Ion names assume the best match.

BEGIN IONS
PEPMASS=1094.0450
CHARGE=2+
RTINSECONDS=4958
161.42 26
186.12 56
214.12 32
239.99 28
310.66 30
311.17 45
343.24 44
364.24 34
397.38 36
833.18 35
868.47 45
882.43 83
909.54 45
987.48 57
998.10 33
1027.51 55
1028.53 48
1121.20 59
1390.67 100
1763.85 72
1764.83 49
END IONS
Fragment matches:
a2	186.12
b2	214.12
b3	311.17
y14 2+	882.43
y16 2+	987.48
y8	1027.51
y11	1390.67
y14	1763.85
Likeliest peptide: NVPLPEFPEHPFQEEHLK (90%)
Mods: none; Molecular formula: C102H147N25O29; Calculated mass: 2186.0797 Da; Mass error: -1.9 ppm; Bond coverage: 5 of 17; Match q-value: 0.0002; Organism: Homo sapiens; Observed mass: 2186.075 Da; Order not fixed by the main ion series: N1-V2, P5-F7, P8-H10, P11-K18

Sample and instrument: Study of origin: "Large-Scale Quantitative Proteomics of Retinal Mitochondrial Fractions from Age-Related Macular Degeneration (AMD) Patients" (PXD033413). The sample was sourced from Homo sapiens. The sample: material: retinal pigment epithelium, organelle-enriched fraction; clinical group: no AMD (Minnesota Grading System stage 1). Enzyme used for proteolysis: trypsin. Instrument used: Orbitrap Fusion Lumos.